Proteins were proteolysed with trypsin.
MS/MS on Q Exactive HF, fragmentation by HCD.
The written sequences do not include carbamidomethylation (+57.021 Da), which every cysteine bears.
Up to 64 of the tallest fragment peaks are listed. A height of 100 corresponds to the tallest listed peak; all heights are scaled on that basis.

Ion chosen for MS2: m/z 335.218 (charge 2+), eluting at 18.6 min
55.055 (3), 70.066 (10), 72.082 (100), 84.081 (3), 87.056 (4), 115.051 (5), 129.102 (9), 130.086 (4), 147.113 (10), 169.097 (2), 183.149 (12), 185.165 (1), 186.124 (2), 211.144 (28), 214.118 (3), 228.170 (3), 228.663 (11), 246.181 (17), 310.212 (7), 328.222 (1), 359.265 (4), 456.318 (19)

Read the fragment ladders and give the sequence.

Precursor m/z = 335.218, charge = 2+, neutral mass = 668.421 Da.

The y series goes from the C-terminus, and its starting value is water plus a proton (19.018):
y1 147.113: +128.095 = K
y2 246.181: +99.068 = V
y3 359.265: +113.084 = L/I
y4 456.318: +97.053 = P
Intact peptide (MH+) less the final y ion: 213.11 = a mass that would fit G + R, or N + V

Reading the b ions from the N-terminus, with a proton (1.007) as the start:
b ion 115.051: +114.044 = tentatively N, or G + G
b ion 214.118: +99.067 = V

Partial sequence: <114.044>VPLVK. I and L are not distinguished.

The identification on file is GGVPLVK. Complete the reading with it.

GG weighs 114.043, for the gap of 114.044.
Total: 668.422 Da calculated, 668.421 Da from the precursor.

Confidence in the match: almost certain
Fragment assignments:
imm. V	72.082
int. PL	211.144
y4	456.318
y2	246.181
int. PL-CO	183.149
y4 2+	228.663
imm. P	70.066
y1	147.113
y1-H2O	129.102
int. VPL	310.212
b2	115.051
y3	359.265
a2	87.056
y1-NH3	130.086
b3	214.118
y2-H2O	228.170
imm. K-NH3	84.081
a3	186.124